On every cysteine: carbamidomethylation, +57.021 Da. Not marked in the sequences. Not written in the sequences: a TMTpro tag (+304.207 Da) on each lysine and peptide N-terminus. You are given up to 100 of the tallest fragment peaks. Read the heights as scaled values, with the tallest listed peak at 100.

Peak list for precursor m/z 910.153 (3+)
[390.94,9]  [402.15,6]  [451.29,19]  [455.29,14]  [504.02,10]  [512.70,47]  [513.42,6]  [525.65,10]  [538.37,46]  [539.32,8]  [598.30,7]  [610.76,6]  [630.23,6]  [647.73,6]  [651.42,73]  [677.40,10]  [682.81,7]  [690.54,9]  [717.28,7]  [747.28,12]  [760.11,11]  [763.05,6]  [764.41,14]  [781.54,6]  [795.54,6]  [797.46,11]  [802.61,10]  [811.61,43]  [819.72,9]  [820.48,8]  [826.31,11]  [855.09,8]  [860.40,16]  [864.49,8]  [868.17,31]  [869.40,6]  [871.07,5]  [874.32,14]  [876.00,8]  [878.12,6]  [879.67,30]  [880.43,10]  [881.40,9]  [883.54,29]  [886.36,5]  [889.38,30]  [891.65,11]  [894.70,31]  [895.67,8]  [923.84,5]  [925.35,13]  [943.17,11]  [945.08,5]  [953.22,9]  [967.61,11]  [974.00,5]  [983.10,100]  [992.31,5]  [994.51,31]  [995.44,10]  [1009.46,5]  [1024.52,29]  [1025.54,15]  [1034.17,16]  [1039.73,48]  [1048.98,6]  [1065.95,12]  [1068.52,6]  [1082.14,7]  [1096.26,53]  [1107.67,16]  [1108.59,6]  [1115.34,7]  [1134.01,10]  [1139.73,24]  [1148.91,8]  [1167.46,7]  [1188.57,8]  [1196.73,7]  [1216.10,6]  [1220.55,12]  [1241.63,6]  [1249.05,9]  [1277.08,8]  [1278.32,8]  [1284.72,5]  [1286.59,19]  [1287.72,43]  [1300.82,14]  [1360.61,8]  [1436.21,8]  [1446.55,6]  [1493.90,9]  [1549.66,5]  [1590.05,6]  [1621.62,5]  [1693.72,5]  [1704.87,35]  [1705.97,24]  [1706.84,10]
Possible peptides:
#1 FGRDEDPVCLQLDDILSK | 0.99
Mods: only the fixed ones; Formula: C107[13C]14H196N26[15N]4O38S; Bond coverage: 12 of 17; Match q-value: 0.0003; Protein match: Thioredoxin-like protein 4B (TXNL4B, Q9NX01); Protein positions: 30-47; Taxon: Homo sapiens; Neutral mass: 2727.437 Da
Identified fragments: 390.94 is b4++; 451.29 is y1; 455.29 is b5++; 512.70 is b6++; 538.37 is y2; 539.32 is y2 13C; 651.42 is y3; 747.28 is b10++; 764.41 is y4; 795.54 is y11-H2O++; 802.61 is b11-H2O++; 811.61 is b11++; 868.17 is b12++; 879.67 is y5; 925.35 is b13++; 974.00 is b14-H2O++; 983.10 is b14++; 994.51 is y6; 995.44 is y6 13C; 1024.52 is b6; 1025.54 is b6 13C; 1039.73 is b15++; 1096.26 is b16++; 1107.67 is y7; 1108.59 is y7 13C; 1139.73 is b17++; 1220.55 is b8; 1704.87 is y12; 1705.97 is y12 13C

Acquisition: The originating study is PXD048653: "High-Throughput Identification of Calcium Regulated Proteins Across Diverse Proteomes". Biological source: Homo sapiens. Sample conditions: strain: HEK293T; material: cell lysate, soluble fraction after heating; treatment: thermal gradient 42-62 °C (PISA); fraction: 3. The digestion used trypsin. How were the spectra acquired? On Orbitrap Eclipse, using CID. Low-resolution MS/MS; allow 0.5 m/z on fragment masses.